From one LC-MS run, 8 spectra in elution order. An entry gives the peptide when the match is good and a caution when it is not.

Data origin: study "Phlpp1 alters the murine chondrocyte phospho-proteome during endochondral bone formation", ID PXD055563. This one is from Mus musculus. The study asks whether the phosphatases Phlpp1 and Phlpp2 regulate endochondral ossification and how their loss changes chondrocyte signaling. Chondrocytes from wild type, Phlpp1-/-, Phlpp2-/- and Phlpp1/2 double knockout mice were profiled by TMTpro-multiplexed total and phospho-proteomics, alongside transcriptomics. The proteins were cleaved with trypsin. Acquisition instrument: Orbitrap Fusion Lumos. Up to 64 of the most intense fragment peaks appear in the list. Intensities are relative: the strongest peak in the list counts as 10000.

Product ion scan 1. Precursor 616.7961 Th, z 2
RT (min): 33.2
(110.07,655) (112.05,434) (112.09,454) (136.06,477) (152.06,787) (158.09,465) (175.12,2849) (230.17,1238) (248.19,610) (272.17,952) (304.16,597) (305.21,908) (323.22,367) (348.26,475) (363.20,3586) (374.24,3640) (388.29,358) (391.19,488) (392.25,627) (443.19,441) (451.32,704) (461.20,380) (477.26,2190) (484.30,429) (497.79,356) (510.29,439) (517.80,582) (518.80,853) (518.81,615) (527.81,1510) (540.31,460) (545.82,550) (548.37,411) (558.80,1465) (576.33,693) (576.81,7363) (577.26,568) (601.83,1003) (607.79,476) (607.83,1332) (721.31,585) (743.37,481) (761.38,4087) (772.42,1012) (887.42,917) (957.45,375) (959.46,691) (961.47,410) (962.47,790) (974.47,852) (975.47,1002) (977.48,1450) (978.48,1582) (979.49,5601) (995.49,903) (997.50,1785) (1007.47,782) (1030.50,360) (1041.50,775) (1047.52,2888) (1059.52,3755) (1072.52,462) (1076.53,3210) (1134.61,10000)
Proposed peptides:
1. [TMTpro]-S[Phospho]PSVDSTR: high
Calculated monoisotopic mass: 1231.5770 Da | Neutral mass: 1231.578 Da | Stretches of unproven order: P2-D5, S6-T7
Marked peaks:
761.38	y7
363.20	y3
175.12	y1
772.42	b5-H3PO4
305.21	intact tag
743.37	y7-H2O
607.79	parent-H2O 2+
158.09	y1-NH3
112.09	imm. R-NH3
461.20	y4-NH3

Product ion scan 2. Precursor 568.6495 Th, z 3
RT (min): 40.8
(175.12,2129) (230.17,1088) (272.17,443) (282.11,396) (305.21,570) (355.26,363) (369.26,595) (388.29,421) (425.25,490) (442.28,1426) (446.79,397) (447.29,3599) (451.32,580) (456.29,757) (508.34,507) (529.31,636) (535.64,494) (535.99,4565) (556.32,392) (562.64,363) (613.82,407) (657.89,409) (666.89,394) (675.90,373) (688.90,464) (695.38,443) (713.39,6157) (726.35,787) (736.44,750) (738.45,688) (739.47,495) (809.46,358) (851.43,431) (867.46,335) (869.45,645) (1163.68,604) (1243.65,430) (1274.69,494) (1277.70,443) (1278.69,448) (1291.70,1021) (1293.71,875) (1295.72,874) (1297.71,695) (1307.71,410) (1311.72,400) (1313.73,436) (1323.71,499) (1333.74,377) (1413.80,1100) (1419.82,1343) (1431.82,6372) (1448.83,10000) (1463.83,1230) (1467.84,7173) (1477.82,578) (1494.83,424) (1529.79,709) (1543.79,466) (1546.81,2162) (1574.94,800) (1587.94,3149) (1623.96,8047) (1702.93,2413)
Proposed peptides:
1. [TMTpro]-K[TMTpro]SS[Phospho]PSSPAVR: high
Calculated monoisotopic mass: 1702.9264 Da | Neutral mass: 1702.927 Da | Stretches of unproven order: S2-S3, P4-S5, P7-V9
Marked peaks:
713.39	y7
535.99	parent-H3PO4 3+
447.29	b3-H3PO4 2+
175.12	y1
442.28	y4
869.45	y9-H3PO4
529.31	y5
369.26	b1 2+
305.21	intact tag
425.25	y4-NH3
695.38	y7-H2O
666.89	b8-H3PO4 2+
562.64	parent-H2O 3+

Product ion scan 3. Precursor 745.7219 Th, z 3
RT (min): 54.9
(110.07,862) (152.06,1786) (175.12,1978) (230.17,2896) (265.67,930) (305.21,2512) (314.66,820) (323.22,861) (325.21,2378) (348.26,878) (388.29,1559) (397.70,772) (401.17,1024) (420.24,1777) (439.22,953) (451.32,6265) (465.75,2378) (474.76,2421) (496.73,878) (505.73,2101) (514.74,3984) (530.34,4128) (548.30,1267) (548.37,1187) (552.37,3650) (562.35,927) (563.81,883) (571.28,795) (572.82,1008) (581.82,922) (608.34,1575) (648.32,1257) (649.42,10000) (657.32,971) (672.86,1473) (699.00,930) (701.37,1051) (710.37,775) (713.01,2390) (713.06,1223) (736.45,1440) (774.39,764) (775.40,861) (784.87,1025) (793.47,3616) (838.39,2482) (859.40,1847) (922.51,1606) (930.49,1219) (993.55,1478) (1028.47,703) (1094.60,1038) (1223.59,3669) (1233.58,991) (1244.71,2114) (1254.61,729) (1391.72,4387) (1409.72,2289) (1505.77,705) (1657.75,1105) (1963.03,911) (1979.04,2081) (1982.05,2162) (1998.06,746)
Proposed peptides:
1. [TMTpro]-RS[Phospho]PSTDITAEGSPTK[TMTpro]: very high
Calculated monoisotopic mass: 2234.1441 Da | Neutral mass: 2234.144 Da | Stretches of unproven order: R1-S2, P3-D6
Marked peaks:
649.42	y3
451.32	y1
530.34	b2-H3PO4
514.74	b6 2+
552.37	y2
793.47	y5
305.21	intact tag
325.21	y3 2+
465.75	b6-H3PO4 2+
505.73	b6-H2O 2+
922.51	y6
608.34	b9-H3PO4 2+
993.55	y7
672.86	b10-H3PO4 2+
736.45	y4
648.32	b9-H2O 2+
713.06	parent-H3PO4 3+
930.49	b6-H3PO4
701.37	b11-H3PO4 2+
1094.60	y8
784.87	b12-H2O 2+
401.17	int(PSTD)
572.82	b8-H3PO4 2+
657.32	b9 2+
265.67	b2-H3PO4 2+
314.66	b2 2+
571.28	b7 2+
397.70	b4-H2O 2+
1028.47	b6

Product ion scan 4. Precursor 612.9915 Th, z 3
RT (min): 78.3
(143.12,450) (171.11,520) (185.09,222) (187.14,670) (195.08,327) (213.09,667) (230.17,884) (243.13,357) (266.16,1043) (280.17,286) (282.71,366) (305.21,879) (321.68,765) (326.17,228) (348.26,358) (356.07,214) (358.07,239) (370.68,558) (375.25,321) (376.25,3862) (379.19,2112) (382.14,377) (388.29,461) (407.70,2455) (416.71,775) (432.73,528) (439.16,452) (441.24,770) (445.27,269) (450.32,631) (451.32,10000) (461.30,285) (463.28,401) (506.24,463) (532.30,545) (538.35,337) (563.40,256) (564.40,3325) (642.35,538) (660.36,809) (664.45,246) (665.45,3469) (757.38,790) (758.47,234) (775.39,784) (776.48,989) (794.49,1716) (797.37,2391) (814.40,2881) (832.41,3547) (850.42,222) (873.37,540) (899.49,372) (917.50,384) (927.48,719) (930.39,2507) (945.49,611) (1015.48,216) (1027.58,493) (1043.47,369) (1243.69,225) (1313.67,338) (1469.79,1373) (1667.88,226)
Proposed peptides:
1. [TMTpro]-ASS[Phospho]QDGLETLK[TMTpro]: very high
Calculated monoisotopic mass: 1835.9527 Da | Neutral mass: 1835.953 Da | Stretches of unproven order: S3-D5
Marked peaks:
451.32	y1
376.25	b1
832.41	b6-H3PO4
665.45	y3
564.40	y2
930.39	b6
794.49	y4
776.48	y4-H2O
305.21	intact tag
660.36	b4-H3PO4
775.39	b5-H3PO4
945.49	b7-H3PO4
532.30	b3-H3PO4
873.37	b5
171.11	int(GL)
143.12	int(GL-CO)
463.28	b2
1043.47	b7
282.71	y2 2+
348.26	a1
243.13	int(LE)
445.27	b2-H2O
1015.48	a7

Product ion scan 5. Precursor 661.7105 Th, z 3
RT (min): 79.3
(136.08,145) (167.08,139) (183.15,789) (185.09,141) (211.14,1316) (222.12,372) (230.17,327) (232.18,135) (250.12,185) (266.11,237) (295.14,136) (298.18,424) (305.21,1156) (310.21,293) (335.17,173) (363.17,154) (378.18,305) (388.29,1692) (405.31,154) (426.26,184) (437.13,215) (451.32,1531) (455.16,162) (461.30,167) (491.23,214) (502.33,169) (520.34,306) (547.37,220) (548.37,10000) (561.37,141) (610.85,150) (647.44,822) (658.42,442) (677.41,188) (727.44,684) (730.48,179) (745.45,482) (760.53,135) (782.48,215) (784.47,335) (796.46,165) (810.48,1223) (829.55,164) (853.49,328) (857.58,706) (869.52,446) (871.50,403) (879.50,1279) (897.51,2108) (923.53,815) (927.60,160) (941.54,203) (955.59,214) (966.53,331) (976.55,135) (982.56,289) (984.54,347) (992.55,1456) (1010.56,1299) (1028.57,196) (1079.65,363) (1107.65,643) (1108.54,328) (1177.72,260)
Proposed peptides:
1. [Acetyl]-ATS[Phospho]PQK[TMTpro]SPLVPK[TMTpro]: moderate
2. [Acetyl]-ATSPQK[TMTpro]S[Phospho]PLVPK[TMTpro]: very low
3. [Acetyl]-AT[Phospho]SPQK[TMTpro]SPLVPK[TMTpro]: very low
Neutral mass: 1982.110 Da
Marked peaks (top candidate):
548.37	y2
451.32	y1
305.21	intact tag
647.44	y3
857.58	y5
745.45	int(PQK[TMTpro]S)
658.42	int(PQK[TMTpro])
298.18	int(SPL)
1108.54	b7-H2O
310.21	int(PLV)
955.59	int(PQK[TMTpro]SPL)
941.54	b6-H3PO4
1028.57	b7-H3PO4
730.48	int(K[TMTpro]SPL)
760.53	y4

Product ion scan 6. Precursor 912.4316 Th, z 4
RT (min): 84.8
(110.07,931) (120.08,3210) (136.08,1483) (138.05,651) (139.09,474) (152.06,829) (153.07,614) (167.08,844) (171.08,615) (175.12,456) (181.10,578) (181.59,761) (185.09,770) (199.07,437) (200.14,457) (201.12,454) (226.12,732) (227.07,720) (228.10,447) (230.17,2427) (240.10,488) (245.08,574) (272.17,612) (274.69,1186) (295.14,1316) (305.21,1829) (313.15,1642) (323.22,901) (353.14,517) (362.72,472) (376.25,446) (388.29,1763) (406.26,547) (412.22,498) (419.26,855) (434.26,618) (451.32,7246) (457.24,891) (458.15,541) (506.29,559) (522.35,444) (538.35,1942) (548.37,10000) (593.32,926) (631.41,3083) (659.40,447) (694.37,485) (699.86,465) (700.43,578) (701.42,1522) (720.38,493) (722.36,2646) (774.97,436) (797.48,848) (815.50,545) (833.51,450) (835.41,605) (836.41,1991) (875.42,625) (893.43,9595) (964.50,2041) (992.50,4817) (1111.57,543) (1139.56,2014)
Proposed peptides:
1. [TMTpro]-GGSSENGVFPSQVSSADDFSSTSAQPST[Phospho]PK[TMTpro]: low
2. [TMTpro]-GGSSENGVFPS[Phospho]QVSSADDFSSTSAQPSTPK[TMTpro]: very low
3. [TMTpro]-GGSSENGVFPSQVS[Phospho]SADDFSSTSAQPSTPK[TMTpro]: very low
4. [TMTpro]-GGSSENGVFPSQVSS[Phospho]ADDFSSTSAQPSTPK[TMTpro]: very low
Neutral mass: 3645.697 Da
Marked peaks (top candidate):
548.37	y2
893.43	b7
451.32	y1
992.50	b8
120.08	imm. F
631.41	y3-H3PO4
722.36	b5
964.50	a8
1139.56	b9
836.41	b6
305.21	intact tag
313.15	int(PSQ)
295.14	int(PSQ-H2O)
274.69	y2 2+
593.32	b4
457.24	y5 2+
419.26	b2
167.08	int(PS-H2O)
185.09	int(PS)
226.12	int(QP)
875.42	b7-H2O
506.29	b3
815.50	y5-H3PO4
1111.57	a9
412.22	int(PSQV)
694.37	a5

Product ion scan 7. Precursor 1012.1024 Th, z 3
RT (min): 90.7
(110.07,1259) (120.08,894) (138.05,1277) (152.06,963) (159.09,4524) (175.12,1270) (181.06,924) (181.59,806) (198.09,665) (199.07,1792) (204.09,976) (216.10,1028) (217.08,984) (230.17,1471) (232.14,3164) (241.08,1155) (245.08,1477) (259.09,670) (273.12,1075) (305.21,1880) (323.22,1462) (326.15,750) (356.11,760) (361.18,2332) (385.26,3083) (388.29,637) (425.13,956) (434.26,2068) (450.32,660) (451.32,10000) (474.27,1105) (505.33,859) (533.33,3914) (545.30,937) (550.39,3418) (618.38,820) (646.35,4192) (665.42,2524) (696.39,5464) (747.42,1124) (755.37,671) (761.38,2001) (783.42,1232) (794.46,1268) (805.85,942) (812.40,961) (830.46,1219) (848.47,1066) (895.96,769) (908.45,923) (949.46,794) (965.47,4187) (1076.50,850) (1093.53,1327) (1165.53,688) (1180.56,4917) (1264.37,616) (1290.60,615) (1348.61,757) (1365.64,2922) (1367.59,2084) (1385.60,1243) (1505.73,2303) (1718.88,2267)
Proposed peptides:
1. [TMTpro]-EVYSS[Phospho]DSESDWGQSQGFDTAIEGR: moderate
2. [TMTpro]-EVYSSDS[Phospho]ESDWGQSQGFDTAIEGR: very low
3. [TMTpro]-EVYSSDSES[Phospho]DWGQSQGFDTAIEGR: very low
Neutral mass: 3033.285 Da
Marked peaks (top candidate):
696.39	b3
1180.56	y11
159.09	imm. W
646.35	y6
965.47	y9
533.33	b2
232.14	y2
1365.64	y13
361.18	y3
434.26	b1
761.38	y7
305.21	intact tag
199.07	int(SE-H2O)
1093.53	y10
175.12	y1
1385.60	b10-H3PO4
783.42	b4
474.27	y4
273.12	int(GQS)
216.10	int(QS)
217.08	int(SE)
545.30	y5
908.45	y8
120.08	imm. F
505.33	a2
1076.50	y10-NH3
1348.61	y13-NH3
198.09	int(QS-H2O)
1290.60	y12-H2O

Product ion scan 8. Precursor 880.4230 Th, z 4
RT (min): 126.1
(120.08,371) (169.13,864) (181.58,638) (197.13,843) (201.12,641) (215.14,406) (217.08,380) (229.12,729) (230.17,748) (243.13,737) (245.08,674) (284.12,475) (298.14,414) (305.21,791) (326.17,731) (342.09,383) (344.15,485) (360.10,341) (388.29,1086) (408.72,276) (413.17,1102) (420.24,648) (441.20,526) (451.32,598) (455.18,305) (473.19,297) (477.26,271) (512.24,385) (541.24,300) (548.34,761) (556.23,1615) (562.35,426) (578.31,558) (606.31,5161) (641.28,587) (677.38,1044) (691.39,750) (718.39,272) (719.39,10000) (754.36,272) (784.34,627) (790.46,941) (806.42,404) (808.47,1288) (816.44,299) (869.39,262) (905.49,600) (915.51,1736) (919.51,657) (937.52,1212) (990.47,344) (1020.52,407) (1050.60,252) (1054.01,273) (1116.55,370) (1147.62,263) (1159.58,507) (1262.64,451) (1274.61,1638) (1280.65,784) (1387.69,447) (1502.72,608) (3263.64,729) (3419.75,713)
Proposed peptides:
1. [TMTpro]-DGELPVEDDIDLS[Phospho]DVELDDLEK[TMTpro]DEL: very high
Calculated monoisotopic mass: 3517.6621 Da | Neutral mass: 3517.663 Da | Stretches of unproven order: E7-D8, L12-L17, K22-L25
Marked peaks:
719.39	b4
606.31	b3
915.51	b6
1274.61	b9
556.23	int(PVEDD)
808.47	y4
937.52	y5
677.38	int(EK[TMTpro]D)
790.46	y4-H2O
169.13	int(PV-CO)
197.13	int(PV)
305.21	intact tag
1280.65	y8
548.34	int(K[TMTpro]D)
691.39	a4
243.13	y2-H2O
326.17	int(PVE)
229.12	int(VE)
245.08	int(ED)
919.51	y5-H2O
420.24	b1
201.12	int(VE-CO)
1502.72	b11
578.31	a3
441.20	int(PVED)
1159.58	b8
344.15	int(VED)
1262.64	y8-H2O
1387.69	b10
562.35	int(EK[TMTpro])
806.42	int(EK[TMTpro]DE)
342.09	int(EDD-H2O)
217.08	int(ED-CO)
360.10	int(EDD)
816.44	b5
473.19	int(EDDI)
477.26	b2
1147.62	y7-H2O
1050.60	y6